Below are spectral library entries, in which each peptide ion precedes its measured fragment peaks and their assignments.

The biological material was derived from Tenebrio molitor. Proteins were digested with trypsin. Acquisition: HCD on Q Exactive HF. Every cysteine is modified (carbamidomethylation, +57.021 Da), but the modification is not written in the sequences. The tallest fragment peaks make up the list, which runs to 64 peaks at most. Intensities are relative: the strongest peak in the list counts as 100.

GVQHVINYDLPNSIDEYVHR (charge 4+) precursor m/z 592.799
(1229.59 18) "y10"; (1132.54 25) "y9"; (1072.45 15); (1026.50 29) "b9";
(1018.50 36) "y8"; (931.47 17) "y7"; (912.42 17); (902.55 25);
(901.54 14); (899.49 13); (853.97 13); (818.38 69) "y6";
(788.47 12); (748.41 27) "b7"; (730.46 12); (707.42 19);
(703.35 31) "y5"; (634.37 25) "b6"; (629.77 12); (617.37 14);
(615.30 74) "y10^2+"; (606.79 18) "y10-NH3^2+"; (574.31 29) "y4"; (566.77 14) "y9^2+";
(545.33 22); (537.31 74); (521.28 40) "b5"; (501.32 14);
(493.29 14) "a5"; (436.22 17); (425.26 17); (422.21 19) "b4";
(411.25 16) "y3"; (410.54 13) "y10^3+"; (394.22 15); (367.20 12);
(365.19 22); (355.07 20); (312.18 28) "y2"; (306.15 16);
(303.69 13); (299.13 19) "PNS internal"; (282.14 13); (279.10 15) "YD internal";
(278.15 33); (263.10 13); (258.14 14); (254.15 33);
(233.16 20); (233.13 12); (221.13 18); (212.10 44) "PN internal";
(201.12 27) "SI internal"; (185.16 13); (175.12 48) "y1"; (159.09 28);
(157.10 17) "b2"; (147.11 17); (143.12 16); (136.08 100) "Y immonium";
(131.08 17); (129.10 78) "a2"; (120.08 82); (110.07 22) "H immonium"
ID confidence: 0.99